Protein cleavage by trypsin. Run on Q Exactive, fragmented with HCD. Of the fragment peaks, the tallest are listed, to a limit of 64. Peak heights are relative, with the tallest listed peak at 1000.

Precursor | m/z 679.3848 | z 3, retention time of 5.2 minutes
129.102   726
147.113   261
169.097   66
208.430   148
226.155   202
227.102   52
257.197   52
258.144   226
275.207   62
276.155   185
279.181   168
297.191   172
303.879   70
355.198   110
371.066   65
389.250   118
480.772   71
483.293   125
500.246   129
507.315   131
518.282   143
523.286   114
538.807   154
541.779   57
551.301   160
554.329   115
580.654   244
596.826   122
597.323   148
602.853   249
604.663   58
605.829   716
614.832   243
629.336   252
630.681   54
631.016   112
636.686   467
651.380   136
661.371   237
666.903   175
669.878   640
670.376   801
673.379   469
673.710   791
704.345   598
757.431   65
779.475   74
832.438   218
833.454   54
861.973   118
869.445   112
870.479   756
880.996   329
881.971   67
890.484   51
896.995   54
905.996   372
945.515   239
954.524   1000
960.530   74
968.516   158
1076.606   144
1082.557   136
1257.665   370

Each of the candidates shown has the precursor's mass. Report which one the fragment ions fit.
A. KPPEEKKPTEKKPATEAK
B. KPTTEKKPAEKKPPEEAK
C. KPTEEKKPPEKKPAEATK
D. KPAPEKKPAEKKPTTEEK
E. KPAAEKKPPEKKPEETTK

D (KPAPEKKPAEKKPTTEEK). Matched b and y ions per candidate: 6 for A, 5 for B, 5 for C, 23 for D and 15 for E.

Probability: 0.99
Explained peaks: 129.102 y1-H2O; 147.113 y1; 169.097 internal PA; 226.155 b2; 227.102 internal PE; 257.197 internal KK; 258.144 y2-H2O; 276.155 y2; 279.181 b3-H2O; 297.191 b3; 355.198 internal PEK; 480.772 y8²⁺; 483.293 internal PEKK; 523.286 b5; 538.807 b10²⁺; 554.329 internal PAEKK; 580.654 y15³⁺; 602.853 b11²⁺; 629.336 y11²⁺; 636.686 y17³⁺; 651.380 b6; 666.903 b12²⁺; 673.379 precursor-H2O³⁺; 673.710 precursor-NH3³⁺; 704.345 y6; 757.431 y13²⁺; 779.475 b7; 832.438 y7; 861.973 y15-NH3²⁺; 870.479 y15²⁺; 880.996 b16²⁺; 896.995 y16-H2O²⁺; 905.996 y16²⁺; 945.515 b17²⁺; 954.524 y17²⁺; 960.530 y8; 1076.606 b10; 1257.665 y11